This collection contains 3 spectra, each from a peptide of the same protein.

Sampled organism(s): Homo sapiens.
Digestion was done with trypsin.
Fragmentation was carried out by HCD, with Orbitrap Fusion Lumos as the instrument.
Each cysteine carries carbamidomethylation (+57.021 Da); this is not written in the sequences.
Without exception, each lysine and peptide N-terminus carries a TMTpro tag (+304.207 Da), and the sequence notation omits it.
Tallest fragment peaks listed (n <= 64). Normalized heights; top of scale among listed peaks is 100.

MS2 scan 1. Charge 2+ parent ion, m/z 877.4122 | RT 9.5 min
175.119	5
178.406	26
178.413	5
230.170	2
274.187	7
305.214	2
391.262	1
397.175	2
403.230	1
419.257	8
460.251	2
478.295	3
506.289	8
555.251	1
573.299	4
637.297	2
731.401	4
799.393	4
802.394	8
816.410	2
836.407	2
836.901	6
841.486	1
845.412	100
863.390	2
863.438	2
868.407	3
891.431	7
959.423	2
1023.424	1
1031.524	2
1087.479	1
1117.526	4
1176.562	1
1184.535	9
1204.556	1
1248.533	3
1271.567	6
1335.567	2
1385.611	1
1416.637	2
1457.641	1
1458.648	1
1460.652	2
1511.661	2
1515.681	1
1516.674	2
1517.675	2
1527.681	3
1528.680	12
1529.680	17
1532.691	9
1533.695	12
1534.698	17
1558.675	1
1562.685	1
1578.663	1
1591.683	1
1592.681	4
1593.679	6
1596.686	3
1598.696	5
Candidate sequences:
- NSPQCPESM[Oxidation]EVR - almost certain
Interpreted peaks:
- 845.412: parent-64^2
- 1184.535: y10-64
- 506.289: b2
- 419.257: b1
- 891.431: b5
- 274.187: y2
- 1271.567: y11-64
- 175.119: y1
- 573.299: y5-64
- 731.401: b4
- 1117.526: b7
- 799.393: y7-64
- 1248.533: y10
- 478.295: a2
- 868.407: parent-18^2
- 1416.637: b10-64
- 637.297: y5
- 863.390: y7
- 959.423: y8-64
- 863.438: a5
- 1335.567: y11
- 305.214: tag ion
- 1176.562: a8
- 1023.424: y8
- 1204.556: b8
- 1087.479: y9-64
- 403.230: y3
- 1562.685: b11-17
- 391.262: a1

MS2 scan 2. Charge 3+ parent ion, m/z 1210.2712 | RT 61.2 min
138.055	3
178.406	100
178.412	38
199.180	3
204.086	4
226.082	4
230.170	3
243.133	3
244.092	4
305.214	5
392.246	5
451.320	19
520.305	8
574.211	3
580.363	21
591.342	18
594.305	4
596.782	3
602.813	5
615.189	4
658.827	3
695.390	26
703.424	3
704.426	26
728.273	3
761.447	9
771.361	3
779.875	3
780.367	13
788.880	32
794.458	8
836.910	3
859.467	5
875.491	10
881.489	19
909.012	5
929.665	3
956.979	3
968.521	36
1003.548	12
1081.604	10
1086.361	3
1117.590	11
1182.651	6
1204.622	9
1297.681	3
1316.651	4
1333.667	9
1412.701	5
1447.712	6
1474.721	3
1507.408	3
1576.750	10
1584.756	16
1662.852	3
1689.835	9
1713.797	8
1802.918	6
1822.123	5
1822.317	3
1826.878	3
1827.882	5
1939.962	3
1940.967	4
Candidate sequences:
- SQALGNQNSENEILLEGDDDTLSSVDEK - almost certain
Interpreted peaks:
- 968.521: y6
- 704.426: b4
- 695.390: y3
- 580.363: y2
- 451.320: y1
- 881.489: y5
- 591.342: b3
- 1584.756: y12
- 1003.548: b7
- 1117.590: b8
- 875.491: b6
- 1081.604: y7
- 1576.750: b12
- 761.447: b5
- 1333.667: b10
- 1204.622: b9
- 1689.835: b13
- 794.458: y4
- 520.305: b2
- 1713.797: y13
- 1182.651: y8
- 1802.918: b14
- 1447.712: b11
- 1412.701: y10
- 392.246: b1
- 305.214: tag ion
- 1827.882: y14 iso1
- 1940.967: y15 iso1
- 244.092: EN internal
- 226.082: EN-18 internal
- 1316.651: b10-17
- 1297.681: y9
- 1826.878: y14
- 1939.962: y15
- 243.133: EI internal

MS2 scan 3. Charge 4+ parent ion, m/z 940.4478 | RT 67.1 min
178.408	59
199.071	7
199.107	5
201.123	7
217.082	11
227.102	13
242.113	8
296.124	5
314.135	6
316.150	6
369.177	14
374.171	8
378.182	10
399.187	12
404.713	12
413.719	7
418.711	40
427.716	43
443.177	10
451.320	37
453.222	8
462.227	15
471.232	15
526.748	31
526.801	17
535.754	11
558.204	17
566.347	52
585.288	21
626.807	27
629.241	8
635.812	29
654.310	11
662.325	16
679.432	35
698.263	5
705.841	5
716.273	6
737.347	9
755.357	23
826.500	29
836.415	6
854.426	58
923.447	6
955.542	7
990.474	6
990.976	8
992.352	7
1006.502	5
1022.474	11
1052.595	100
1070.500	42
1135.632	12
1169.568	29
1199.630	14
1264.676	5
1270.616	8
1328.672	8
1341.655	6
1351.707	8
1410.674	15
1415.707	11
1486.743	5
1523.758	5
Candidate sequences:
- DSM[Oxidation]TVSEVTASISSPSEEDASEM[Oxidation]PEFLDK - almost certain
Interpreted peaks:
- 1052.595: y6
- 854.426: b5
- 566.347: y2
- 1070.500: b7
- 451.320: y1
- 679.432: y3
- 826.500: y4
- 1169.568: b8
- 755.357: b4
- 526.801: y6^2
- 558.204: PSEED internal
- 1410.674: b11-18
- 1199.630: y7
- 227.102: PE internal
- 1135.632: y7-64
- 1415.707: y9
- 217.082: SE internal
- 1022.474: y15^2
- 654.310: b3
- 443.177: PSEE internal
- 737.347: b4-18
- 990.976: y15-64^2 iso1
- 1351.707: y9-64
- 374.171: PEF internal
- 1270.616: b9
- 629.241: PSEEDA internal
- 1328.672: y8
- 201.123: TV internal
- 955.542: y5
- 199.071: SE-18 internal
- 990.474: y15-64^2
- 923.447: b6-18
- 316.150: VSE internal
- 314.135: PSE internal
- 1341.655: b10
- 836.415: b5-18
- 1486.743: y10
- 199.107: PE-28 internal
- 296.124: PSE-18 internal
- 1264.676: y8-64
- 1006.502: b7-64
- 1523.758: b12-18

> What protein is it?
Lipopolysaccharide-responsive and beige-like anchor protein (LRBA, P50851).